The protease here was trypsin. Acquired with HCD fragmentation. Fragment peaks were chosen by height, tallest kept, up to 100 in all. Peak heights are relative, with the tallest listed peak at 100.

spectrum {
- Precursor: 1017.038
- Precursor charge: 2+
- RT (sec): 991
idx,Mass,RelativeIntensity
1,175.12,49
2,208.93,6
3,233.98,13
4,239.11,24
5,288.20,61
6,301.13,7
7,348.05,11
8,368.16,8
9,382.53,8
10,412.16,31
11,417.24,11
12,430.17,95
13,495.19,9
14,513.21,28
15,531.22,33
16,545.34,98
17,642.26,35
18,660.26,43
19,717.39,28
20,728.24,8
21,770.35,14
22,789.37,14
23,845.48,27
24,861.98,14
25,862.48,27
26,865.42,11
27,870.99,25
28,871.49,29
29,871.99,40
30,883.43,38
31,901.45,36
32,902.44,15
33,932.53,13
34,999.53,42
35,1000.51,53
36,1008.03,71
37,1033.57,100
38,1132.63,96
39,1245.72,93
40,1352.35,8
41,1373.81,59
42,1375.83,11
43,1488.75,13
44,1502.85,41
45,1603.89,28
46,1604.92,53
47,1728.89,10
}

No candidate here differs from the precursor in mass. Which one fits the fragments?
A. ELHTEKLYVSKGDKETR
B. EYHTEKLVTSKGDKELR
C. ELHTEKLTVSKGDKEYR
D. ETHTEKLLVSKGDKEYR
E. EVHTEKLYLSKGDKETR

Candidate B: EYHTEKLVTSKGDKELR. Matched ions (b and y): 1 for A, 20 for B, 1 for C, 2 for D and 3 for E.

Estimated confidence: 99%
Interpreted peaks:
175.12	y1
288.20	y2
417.24	y3
545.34	y4
717.39	y6
845.48	y7
932.53	y8
1033.57	y9
1132.63	y10
1245.72	y11
1373.81	y12
1502.85	y13
1603.89	y14
870.99	y15 2+
430.17	b3
531.22	b4
660.26	b5
901.45	b7
1000.51	b8
1488.75	b13
861.98	y15-H2O 2+
862.48	y15-NH3 2+
412.16	b3-H2O
513.21	b4-H2O
642.26	b5-H2O
770.35	b6-H2O
883.43	b7-H2O
1008.03	prec-H2O 2+
239.11	internal HT
301.13	internal YH
368.16	internal HTE
871.49	y15 2+ isotope
871.99	y15 2+ 2nd isotope